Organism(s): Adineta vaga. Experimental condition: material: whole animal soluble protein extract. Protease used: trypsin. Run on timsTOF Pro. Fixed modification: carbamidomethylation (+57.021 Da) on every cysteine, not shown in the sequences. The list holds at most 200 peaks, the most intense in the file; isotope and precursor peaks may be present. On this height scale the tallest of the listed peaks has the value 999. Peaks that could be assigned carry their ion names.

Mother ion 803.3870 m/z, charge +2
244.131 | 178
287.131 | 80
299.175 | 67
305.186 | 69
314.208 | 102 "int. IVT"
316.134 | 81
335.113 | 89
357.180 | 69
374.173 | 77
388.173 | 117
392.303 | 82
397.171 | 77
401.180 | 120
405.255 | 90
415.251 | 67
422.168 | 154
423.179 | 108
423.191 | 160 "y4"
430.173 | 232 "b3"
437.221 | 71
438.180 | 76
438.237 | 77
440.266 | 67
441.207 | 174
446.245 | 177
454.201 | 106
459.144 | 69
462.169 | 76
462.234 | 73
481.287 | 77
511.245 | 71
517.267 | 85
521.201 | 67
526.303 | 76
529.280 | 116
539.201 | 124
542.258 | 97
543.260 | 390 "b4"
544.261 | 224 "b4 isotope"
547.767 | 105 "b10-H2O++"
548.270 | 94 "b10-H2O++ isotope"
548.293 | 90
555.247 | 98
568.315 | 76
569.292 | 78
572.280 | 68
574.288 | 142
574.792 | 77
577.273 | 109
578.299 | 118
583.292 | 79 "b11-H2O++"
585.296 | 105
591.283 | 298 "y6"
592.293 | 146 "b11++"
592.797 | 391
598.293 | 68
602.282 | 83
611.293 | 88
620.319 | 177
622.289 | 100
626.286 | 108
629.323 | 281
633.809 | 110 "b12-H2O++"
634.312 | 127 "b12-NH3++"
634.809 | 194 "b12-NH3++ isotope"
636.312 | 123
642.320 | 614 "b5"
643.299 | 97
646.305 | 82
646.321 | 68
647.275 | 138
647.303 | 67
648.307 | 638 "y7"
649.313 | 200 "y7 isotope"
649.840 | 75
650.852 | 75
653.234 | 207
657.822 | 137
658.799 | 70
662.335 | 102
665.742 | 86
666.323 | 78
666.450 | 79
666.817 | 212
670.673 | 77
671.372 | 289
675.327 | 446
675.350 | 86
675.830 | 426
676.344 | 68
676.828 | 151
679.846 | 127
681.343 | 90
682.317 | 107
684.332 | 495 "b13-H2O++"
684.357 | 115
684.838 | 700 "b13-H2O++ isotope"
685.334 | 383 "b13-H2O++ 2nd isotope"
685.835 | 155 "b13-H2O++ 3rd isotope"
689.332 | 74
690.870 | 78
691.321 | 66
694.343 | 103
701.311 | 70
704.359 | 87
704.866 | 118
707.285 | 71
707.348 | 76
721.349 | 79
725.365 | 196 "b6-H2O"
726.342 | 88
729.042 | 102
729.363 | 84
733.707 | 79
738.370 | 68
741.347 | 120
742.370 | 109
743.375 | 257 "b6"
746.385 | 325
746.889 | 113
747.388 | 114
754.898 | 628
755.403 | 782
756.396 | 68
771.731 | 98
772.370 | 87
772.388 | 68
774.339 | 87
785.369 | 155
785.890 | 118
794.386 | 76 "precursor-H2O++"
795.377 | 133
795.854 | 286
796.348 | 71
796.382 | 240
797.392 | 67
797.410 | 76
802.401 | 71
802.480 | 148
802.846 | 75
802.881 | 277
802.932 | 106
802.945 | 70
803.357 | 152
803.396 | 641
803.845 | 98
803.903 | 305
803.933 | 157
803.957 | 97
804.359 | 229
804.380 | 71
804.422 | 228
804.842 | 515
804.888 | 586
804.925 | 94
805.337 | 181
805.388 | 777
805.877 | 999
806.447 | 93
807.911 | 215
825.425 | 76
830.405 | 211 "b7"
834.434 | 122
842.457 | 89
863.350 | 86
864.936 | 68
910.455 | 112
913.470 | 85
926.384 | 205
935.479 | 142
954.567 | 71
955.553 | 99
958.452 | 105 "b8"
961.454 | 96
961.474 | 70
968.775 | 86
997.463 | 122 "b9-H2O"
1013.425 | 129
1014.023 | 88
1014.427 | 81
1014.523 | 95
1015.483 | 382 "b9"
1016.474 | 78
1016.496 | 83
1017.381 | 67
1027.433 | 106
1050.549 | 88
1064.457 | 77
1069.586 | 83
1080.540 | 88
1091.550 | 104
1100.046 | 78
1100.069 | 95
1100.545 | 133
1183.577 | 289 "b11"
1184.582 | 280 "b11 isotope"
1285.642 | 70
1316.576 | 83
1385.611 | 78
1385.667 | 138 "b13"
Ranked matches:
  EYHIVTSQGPATTMA (prob. 0.99)
Calculated mass: 1604.7505 Da; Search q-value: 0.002; Measured neutral mass: 1604.759 Da; Residues whose order the peaks leave open: E1-H3, P10-A11, M14-A15